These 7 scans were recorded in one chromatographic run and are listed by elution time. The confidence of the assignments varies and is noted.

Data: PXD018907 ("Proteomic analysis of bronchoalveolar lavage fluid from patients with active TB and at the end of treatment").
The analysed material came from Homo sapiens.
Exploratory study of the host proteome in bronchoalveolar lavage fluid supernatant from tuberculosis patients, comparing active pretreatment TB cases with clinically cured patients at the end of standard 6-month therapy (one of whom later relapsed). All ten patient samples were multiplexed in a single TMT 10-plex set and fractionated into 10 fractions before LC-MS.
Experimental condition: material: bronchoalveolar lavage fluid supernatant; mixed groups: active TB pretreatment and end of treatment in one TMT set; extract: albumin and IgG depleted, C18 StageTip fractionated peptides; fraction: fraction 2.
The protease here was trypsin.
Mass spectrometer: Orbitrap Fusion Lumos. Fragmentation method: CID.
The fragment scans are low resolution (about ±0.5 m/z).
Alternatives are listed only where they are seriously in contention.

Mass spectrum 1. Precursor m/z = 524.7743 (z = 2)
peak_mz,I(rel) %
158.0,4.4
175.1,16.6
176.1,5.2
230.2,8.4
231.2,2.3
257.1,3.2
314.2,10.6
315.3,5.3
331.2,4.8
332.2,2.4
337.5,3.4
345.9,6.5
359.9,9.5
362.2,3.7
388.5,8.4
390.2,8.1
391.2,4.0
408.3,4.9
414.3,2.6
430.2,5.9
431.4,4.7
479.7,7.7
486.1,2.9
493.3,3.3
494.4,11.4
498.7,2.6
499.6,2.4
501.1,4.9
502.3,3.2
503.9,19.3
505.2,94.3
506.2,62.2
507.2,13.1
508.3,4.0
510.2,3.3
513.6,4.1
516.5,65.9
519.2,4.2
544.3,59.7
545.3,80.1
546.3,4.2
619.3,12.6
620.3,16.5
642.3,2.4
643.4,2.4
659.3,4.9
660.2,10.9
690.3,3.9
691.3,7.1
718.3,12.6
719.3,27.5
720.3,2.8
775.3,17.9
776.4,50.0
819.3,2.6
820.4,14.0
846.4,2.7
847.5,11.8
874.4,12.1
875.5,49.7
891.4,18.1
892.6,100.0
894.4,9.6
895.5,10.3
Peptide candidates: {"[TMT6plex]-C[Carbamidomethyl]N[Deamidated]NVGVR": "almost certain"}
Chemical formula: C39[13C]4H74N13[15N]O14S | Bonds covered: 6 of 6 | Observed mass: 1047.534 Da
Matched peaks: 175.1 (y1 +R), 331.2 (y3 +GV), 430.2 (y4 +V), 544.3 (y5 +N), 659.3 (y6 +N[Deamidated]), 390.2 (b1 +[TMT6plex]-C[Carbamidomethyl]), 505.2 (b2 +N[Deamidated]), 619.3 (b3 +N), 718.3 (b4 +V), 775.3 (b5 +G), 874.4 (b6 +V), 158.0 (y1-NH3), 257.1 (y2-NH3), 314.2 (y3-NH3), 642.3 (y6-NH3), 362.2 (a1), 690.3 (a4), 846.4 (a6)

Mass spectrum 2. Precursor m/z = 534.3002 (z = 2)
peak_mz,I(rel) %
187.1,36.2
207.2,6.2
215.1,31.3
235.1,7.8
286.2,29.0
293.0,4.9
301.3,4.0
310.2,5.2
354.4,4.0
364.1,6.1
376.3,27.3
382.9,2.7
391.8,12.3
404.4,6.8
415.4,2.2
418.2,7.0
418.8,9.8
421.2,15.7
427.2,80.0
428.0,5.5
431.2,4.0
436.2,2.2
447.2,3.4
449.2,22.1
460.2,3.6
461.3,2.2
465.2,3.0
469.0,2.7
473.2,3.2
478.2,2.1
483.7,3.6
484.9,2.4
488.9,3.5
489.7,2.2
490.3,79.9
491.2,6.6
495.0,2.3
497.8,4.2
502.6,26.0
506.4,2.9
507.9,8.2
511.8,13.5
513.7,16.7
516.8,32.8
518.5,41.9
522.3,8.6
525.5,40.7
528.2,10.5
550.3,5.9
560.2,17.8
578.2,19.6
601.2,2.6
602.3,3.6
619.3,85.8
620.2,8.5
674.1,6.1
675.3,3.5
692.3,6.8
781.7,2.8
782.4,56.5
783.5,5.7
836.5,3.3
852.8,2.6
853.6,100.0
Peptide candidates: {"TIAYENK[TMT6plex]": "almost certain"}
Chemical formula: C45[13C]4H79N10[15N]O15 | Bonds covered: 5 of 6 | Protein: Galectin-3-binding protein (LGALS3BP, Q08380) | Protein positions: 515-521 | Observed mass: 1066.586 Da
Matched peaks: 376.3 (y1 +K[TMT6plex]), 490.3 (y2 +N), 619.3 (y3 +E), 782.4 (y4 +Y), 391.8 (y4(2+)), 853.6 (y5 +A), 427.2 (y5(2+)), 215.1 (b2 +TI), 286.2 (b3 +A), 449.2 (b4 +Y), 578.2 (b5 +E), 692.3 (b6 +N), 602.3 (y3-NH3), 836.5 (y5-NH3), 431.2 (b4-H2O), 560.2 (b5-H2O), 187.1 (a2), 421.2 (a4), 550.3 (a5), 525.5 (parent-H2O(2+)), 491.2 (y2+i), 620.2 (y3+i), 783.5 (y4+i)

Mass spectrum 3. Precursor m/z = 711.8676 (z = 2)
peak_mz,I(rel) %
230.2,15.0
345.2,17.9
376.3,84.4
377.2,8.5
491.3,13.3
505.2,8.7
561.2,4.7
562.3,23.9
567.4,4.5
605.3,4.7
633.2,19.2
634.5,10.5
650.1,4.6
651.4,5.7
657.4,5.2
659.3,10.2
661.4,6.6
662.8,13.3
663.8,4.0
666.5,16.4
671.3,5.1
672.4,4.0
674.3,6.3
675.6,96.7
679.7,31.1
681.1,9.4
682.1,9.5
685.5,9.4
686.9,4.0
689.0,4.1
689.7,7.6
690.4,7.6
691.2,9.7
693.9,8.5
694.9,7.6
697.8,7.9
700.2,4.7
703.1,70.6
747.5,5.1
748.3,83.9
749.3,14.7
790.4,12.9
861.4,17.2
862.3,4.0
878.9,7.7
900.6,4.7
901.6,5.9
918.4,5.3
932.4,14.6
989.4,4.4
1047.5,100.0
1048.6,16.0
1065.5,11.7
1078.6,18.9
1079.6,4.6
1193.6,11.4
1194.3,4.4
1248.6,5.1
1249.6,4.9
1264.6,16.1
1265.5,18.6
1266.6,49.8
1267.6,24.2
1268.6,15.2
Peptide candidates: {"[TMT6plex]-DC[Carbamidomethyl]QDIAN[Deamidated]K[TMT6plex]": "almost certain"}
Chemical formula: C53[13C]8H101N13[15N]2O21S | Bonds covered: 7 of 7 | Protein: Fibrinogen gamma chain (FGG, P02679) | Protein positions: 178-185 | Observed mass: 1421.721 Da
Matched peaks: 376.3 (y1 +K[TMT6plex]), 491.3 (y2 +N[Deamidated]), 562.3 (y3 +A), 675.6 (y4 +I), 790.4 (y5 +D), 918.4 (y6 +Q), 1078.6 (y7 +C[Carbamidomethyl]), 345.2 (b1 +[TMT6plex]-D), 505.2 (b2 +C[Carbamidomethyl]), 633.2 (b3 +Q), 748.3 (b4 +D), 861.4 (b5 +I), 932.4 (b6 +A), 1047.5 (b7 +N[Deamidated]), 657.4 (y4-H2O), 900.6 (y6-H2O), 901.6 (y6-NH3), 605.3 (a3), 703.1 (parent-H2O(2+)), 377.2 (y1+i), 749.3 (b4+i), 862.3 (b5+i), 1048.6 (b7+i), 1079.6 (y7+i)

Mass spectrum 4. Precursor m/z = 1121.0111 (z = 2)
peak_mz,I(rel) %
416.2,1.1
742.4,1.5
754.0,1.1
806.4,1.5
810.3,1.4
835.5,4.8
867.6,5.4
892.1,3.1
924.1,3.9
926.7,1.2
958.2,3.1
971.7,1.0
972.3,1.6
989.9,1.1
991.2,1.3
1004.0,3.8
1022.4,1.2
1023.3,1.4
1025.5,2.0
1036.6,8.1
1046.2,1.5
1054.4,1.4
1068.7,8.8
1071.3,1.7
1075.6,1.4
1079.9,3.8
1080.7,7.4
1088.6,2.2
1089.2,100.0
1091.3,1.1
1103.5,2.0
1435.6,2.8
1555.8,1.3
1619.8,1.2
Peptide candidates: {"[TMT6plex]-GEM[Oxidation]SRPGEVC[Carbamidomethyl]SALNLC[Carbamidomethyl]ES": "more likely than not", "[TMT6plex]-GEMSRP[Oxidation]GEVC[Carbamidomethyl]SALNLC[Carbamidomethyl]ES": "less likely"}
Protein: Prosaposin (PSAP, P07602) | Protein positions: 123-140 | Observed mass: 2240.008 Da
Matched peaks for the leading candidate: 1089.2 (b8), 1619.8 (b13), 867.6 (b14(2+) +N), 924.1 (b15(2+) +L), 1004.0 (b16(2+) +C[Carbamidomethyl]), 1068.7 (b17(2+) +E), 1036.6 (y9-NH3)

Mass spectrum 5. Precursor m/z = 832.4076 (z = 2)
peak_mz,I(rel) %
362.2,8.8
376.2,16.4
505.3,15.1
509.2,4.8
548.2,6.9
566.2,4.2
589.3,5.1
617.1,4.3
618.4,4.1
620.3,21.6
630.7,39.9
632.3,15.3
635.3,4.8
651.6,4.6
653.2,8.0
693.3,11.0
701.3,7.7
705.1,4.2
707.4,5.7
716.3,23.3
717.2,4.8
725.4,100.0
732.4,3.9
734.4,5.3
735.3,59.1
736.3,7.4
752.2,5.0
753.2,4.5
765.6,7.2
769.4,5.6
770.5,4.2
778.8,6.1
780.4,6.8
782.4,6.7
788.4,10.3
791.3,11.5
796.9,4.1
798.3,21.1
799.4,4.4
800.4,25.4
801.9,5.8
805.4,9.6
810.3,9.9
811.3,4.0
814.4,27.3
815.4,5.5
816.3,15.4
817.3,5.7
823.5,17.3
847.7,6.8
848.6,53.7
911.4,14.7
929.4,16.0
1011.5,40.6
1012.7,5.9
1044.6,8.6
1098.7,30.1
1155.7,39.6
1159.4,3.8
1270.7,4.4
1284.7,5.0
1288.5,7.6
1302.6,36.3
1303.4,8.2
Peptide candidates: {"TLM[Oxidation]FGSYLDDEK[TMT6plex]": "almost certain"}
Chemical formula: C71[13C]4H115N14[15N]O25S | Bonds covered: 10 of 11 | Protein: Alpha-1-acid glycoprotein 2 (ORM2, P19652) | Protein positions: 127-138 | Observed mass: 1662.801 Da
Matched peaks: 376.2 (y1 +K[TMT6plex]), 505.3 (y2 +E), 620.3 (y3 +D), 735.3 (y4 +D), 848.6 (y5 +L), 1011.5 (y6 +Y), 1098.7 (y7 +S), 1155.7 (y8 +G), 1302.6 (y9 +F), 725.4 (y10(2+) +M[Oxidation]), 362.2 (b3 +TLM[Oxidation]), 509.2 (b4 +F), 566.2 (b5 +G), 653.2 (b6 +S), 816.3 (b7 +Y), 929.4 (b8 +L), 1159.4 (b10 +DD), 1288.5 (b11 +E), 1284.7 (y9-H2O), 548.2 (b5-H2O), 635.3 (b6-H2O), 798.3 (b7-H2O), 911.4 (b8-H2O), 823.5 (parent-H2O(2+)), 736.3 (y4+i), 799.4 (b7-H2O+i), 817.3 (b7+i), 1012.7 (y6+i), 1303.4 (y9+i)

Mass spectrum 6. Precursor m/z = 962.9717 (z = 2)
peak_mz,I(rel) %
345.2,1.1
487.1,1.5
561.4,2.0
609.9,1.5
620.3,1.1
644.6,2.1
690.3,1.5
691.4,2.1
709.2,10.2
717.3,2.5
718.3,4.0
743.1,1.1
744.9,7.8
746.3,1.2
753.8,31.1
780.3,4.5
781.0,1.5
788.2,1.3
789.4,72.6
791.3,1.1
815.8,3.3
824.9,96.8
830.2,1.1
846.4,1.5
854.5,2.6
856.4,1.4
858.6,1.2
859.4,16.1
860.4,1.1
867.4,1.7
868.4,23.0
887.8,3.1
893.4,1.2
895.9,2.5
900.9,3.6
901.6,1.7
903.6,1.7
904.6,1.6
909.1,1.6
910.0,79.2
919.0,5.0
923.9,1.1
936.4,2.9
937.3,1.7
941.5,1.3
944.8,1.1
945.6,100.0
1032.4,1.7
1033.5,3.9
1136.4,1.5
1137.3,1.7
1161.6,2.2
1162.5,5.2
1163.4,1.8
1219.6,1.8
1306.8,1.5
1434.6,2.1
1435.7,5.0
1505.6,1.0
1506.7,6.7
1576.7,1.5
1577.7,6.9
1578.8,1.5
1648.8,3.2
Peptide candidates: {"[TMT6plex]-AFLEVNEEGSEAAASTA": "highly likely"}
Chemical formula: C79[13C]4H130N19[15N]O32 | Bonds covered: 4 of 16 | Protein: Antithrombin-III (SERPINC1, P01008) | Protein positions: 403-419 | Observed mass: 1923.929 Da
Matched peaks: 561.4 (b3 +[TMT6plex]-AFL), 789.4 (b5 +EV), 1161.6 (b8 +NEE), 1434.6 (b11 +GSE)

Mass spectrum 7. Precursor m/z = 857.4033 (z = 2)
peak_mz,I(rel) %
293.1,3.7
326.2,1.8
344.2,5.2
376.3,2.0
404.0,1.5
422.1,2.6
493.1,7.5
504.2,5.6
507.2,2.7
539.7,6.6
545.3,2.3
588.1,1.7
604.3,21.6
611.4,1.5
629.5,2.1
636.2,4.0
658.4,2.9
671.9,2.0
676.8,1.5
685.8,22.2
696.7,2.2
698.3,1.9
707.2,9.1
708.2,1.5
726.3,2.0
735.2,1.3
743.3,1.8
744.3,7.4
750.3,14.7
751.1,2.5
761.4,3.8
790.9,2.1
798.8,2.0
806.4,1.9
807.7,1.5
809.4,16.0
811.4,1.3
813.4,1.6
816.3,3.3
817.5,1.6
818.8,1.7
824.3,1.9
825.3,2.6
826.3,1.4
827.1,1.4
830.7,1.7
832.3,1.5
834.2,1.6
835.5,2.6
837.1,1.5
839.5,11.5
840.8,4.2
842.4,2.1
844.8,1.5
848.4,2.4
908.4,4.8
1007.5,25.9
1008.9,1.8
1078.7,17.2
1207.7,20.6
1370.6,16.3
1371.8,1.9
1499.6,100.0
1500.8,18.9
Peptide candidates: {"[TMT6plex]-QC[Carbamidomethyl]DQFVAEYEPV": "almost certain"}
Chemical formula: C73[13C]4H113N16[15N]O25S | Bonds covered: 7 of 11 | Protein: Prosaposin (PSAP, P07602) | Protein positions: 450-461 | Observed mass: 1712.792 Da
Matched peaks: 344.2 (y3 +EPV), 507.2 (y4 +Y), 636.2 (y5 +E), 707.2 (y6 +A), 761.4 (b4), 908.4 (b5 +F), 1007.5 (b6 +V), 1078.7 (b7 +A), 1207.7 (b8 +E), 1370.6 (b9 +Y), 1499.6 (b10 +E), 744.3 (b4-NH3), 848.4 (parent-H2O(2+)), 708.2 (y6+i), 1371.8 (b9+i), 1500.8 (b10+i)